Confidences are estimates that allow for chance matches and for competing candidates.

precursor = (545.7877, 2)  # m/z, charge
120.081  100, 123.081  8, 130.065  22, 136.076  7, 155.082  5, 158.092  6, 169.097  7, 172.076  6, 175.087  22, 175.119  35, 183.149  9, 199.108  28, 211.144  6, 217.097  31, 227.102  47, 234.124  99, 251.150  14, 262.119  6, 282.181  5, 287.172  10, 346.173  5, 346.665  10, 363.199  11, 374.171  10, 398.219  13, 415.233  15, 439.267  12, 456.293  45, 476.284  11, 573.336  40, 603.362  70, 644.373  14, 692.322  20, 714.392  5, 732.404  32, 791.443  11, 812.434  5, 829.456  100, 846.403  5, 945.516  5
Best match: NFPEFPALR
Estimated probability: 99%
Competing matches: none
Monoisotopic mass: 1089.5607 Da
Intensity explained: 69%
Backbone bonds with an ion: 5 of 8
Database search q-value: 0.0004
Protein: H(+)-transporting two-sector ATPase (PTSG_05568, F2UBK7)
Location: 461-469
Neutral mass: 1089.561 Da
Explained peaks:
175.119: y1
456.293: y4
603.362: y5
732.404: y6
829.456: y7
415.233: y7++
262.119: b2
158.092: y1-NH3
439.267: y4-NH3
714.392: y6-H2O
812.434: y7-NH3
234.124: a2
169.097: PA internal
199.108: PE-CO internal
227.102: PE internal
282.181: PAL internal
374.171: FPE internal
120.081: F immonium

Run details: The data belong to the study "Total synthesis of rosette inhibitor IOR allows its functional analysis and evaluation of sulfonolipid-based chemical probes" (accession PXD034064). For digestion, trypsin was used.